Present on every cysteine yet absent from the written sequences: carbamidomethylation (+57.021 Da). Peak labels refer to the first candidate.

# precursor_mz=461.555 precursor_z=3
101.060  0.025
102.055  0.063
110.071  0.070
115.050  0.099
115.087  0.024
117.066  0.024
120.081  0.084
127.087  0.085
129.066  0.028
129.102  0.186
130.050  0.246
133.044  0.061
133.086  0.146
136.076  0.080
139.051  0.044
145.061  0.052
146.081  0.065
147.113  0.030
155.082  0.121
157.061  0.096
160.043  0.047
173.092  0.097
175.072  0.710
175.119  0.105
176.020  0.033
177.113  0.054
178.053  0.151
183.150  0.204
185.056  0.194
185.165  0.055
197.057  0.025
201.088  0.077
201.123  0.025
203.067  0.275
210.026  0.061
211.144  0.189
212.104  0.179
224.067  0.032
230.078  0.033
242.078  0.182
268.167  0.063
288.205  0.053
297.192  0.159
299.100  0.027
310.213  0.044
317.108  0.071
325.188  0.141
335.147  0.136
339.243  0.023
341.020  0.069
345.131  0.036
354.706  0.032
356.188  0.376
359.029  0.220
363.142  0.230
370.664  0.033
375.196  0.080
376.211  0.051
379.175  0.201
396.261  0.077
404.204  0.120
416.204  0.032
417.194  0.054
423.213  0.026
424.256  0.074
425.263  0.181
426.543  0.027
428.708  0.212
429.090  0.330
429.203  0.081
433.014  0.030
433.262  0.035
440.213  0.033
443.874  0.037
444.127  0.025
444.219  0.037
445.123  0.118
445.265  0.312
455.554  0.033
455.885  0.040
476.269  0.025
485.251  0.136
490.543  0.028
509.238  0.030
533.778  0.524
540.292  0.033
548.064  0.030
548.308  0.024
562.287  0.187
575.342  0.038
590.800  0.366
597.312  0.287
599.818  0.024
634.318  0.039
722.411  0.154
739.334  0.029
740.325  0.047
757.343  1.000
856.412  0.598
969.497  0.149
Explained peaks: y1 at 175.12, y2 at 288.21, y3 at 425.26, y4 at 540.29, y5 at 597.31, y6 at 757.34, y6(2+) at 379.18, y7 at 856.41, y7(2+) at 428.71, y8 at 969.50, y8(2+) at 485.25, y9(2+) at 533.78, y10(2+) at 562.29, y10(3+) at 375.20, y11(2+) at 590.80, y12(2+) at 634.32, y12(3+) at 423.21, b2 at 203.07, b4 at 317.11, y6-H2O at 739.33, y6-NH3(2+) at 370.66, b2-H2O at 185.06, b3-H2O at 242.08, b4-H2O at 299.10, b6-H2O at 509.24, a2 at 175.07, p-H2O(3+) at 455.55, p-NH3(3+) at 455.89, internal-GG at 115.05, internal-SG-CO at 117.07, internal-GP-CO at 127.09, internal-SG at 145.06, internal-GP at 155.08, internal-PL-CO at 183.15, internal-PL at 211.14, internal-GGP at 212.10, internal-GPL at 268.17, internal-PLV at 310.21, internal-GGPL at 325.19, immonium H at 110.07, immonium C(cam) at 133.04
Peptide call: DSGGPLVCGDHLR
Confidence: 99%
Modified residues: only the fixed ones
Elemental formula: C56H91N19O20S
Monoisotopic mass: 1381.6408 Da
Share of listed intensity explained: 59%
Bonds covered: 12 of 12
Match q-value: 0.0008
Residues whose order the peaks leave open: none

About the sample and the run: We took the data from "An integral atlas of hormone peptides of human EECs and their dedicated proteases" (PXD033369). The sample originates from Homo sapiens. Experimental condition: genotype: wild type. The experiment did not involve protease digestion of the sample. Mass spectrometer used: Orbitrap Exploris 480.